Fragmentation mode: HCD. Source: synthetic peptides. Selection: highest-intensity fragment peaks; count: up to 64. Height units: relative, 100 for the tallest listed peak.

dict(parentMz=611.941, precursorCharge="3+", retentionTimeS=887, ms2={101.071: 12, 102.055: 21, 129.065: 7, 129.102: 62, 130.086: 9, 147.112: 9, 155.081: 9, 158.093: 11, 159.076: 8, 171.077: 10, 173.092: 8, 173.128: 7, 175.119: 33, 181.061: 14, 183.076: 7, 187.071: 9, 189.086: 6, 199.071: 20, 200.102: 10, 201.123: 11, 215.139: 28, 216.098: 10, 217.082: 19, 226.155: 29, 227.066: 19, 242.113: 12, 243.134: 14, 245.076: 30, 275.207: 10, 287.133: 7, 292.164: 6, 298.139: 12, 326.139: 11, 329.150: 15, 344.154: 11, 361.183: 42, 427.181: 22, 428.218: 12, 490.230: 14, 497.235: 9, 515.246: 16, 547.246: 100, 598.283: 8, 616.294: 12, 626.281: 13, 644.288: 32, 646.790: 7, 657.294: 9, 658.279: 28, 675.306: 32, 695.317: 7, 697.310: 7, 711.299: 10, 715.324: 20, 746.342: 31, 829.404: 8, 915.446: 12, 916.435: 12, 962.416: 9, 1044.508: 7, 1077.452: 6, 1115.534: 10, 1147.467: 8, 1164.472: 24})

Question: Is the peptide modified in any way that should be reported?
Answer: Modifications to report: none.

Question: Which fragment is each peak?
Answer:
175.12 y1
361.18 y3
490.23 y4
547.25 y5
675.31 y6
746.34 y7
962.42 y9
1077.45 y10
1164.47 y11
646.79 y12++
695.32 y13++
245.08 b2
644.29 b12++
158.09 y1-NH3
287.13 y2-NH3
344.15 y3-NH3
657.29 y6-H2O
658.28 y6-NH3
329.15 y6-H2O++
227.07 b2-H2O
427.18 b4-H2O
102.06 a1
217.08 a2
159.08 internal GE-CO
173.13 internal VT-CO
187.07 internal GE
200.10 internal AQ
201.12 internal VT
226.16 internal PK
515.25 internal PKSDS
101.07 Q immonium

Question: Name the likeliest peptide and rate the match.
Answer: EDVTPKSDSEAQGEGER (secure, 99%)

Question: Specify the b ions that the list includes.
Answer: b2 and b12.

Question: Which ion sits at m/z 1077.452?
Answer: The m/z 1077.452 peak is y10, meaning the last 10 residues (DSEAQGEGER), charge 1+.

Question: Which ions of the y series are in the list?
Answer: y1, y3, y4, y5, y6, y7, y9, y10, y11, y12 and y13.

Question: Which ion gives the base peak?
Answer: Ion: y5. m/z: 547.246. Corresponds to the last 5 residues (GEGER), charge 1+.